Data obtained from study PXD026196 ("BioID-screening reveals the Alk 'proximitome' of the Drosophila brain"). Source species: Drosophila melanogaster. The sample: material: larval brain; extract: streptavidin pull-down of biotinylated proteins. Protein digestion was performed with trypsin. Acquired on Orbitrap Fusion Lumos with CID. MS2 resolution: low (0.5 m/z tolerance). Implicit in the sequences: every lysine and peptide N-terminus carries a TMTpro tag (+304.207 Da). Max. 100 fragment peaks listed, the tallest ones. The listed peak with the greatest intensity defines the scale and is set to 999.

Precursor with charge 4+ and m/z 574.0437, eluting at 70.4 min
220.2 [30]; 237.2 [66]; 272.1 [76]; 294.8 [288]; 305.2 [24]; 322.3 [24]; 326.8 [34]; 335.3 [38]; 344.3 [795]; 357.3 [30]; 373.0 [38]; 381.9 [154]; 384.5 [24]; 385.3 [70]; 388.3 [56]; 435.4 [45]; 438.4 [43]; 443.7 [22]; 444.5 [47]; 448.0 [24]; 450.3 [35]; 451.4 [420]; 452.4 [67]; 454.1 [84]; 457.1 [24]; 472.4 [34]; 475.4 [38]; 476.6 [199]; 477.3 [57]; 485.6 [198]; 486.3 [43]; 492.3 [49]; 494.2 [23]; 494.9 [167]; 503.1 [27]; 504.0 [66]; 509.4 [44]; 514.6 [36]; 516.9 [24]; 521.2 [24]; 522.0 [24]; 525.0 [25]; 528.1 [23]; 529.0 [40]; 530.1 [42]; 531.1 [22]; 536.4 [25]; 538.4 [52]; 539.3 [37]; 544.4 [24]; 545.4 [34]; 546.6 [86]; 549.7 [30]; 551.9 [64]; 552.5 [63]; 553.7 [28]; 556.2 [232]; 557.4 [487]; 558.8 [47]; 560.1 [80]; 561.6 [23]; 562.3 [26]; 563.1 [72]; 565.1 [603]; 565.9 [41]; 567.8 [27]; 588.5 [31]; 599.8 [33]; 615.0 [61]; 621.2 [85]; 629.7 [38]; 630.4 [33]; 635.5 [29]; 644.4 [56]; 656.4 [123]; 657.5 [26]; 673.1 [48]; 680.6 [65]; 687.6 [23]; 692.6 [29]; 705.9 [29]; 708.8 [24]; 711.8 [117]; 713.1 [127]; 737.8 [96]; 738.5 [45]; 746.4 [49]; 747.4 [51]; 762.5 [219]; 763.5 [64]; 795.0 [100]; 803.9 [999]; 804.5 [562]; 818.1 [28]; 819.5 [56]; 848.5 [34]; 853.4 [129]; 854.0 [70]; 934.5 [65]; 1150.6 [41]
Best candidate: FGFYDTDHGFDVHK
Est. probability: 0.99
Modifications: only the fixed ones | Calculated monoisotopic mass: 2292.1461 Da | Error: -0.2 ppm | Intensity explained: 38% | Backbone bonds with an ion: 7 of 13 | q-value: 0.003 | Precursor neutral mass: 2292.146 Da
Annotation:
  451.4 y1+
  588.5 y2+
  294.8 y2++
  687.6 y3+
  344.3 y3++
  381.9 y7+++
  454.1 y9+++
  546.6 y11+++
  509.4 b2+
  656.4 b3+
  934.5 b5+
  1150.6 b7+
  803.9 b11++
  853.4 b12++
  795.0 b11-H2O++
  621.2 y8-H2O++ or y8-NH3++
  737.8 y10++ or b10-H2O++
  657.5 b3+ M+1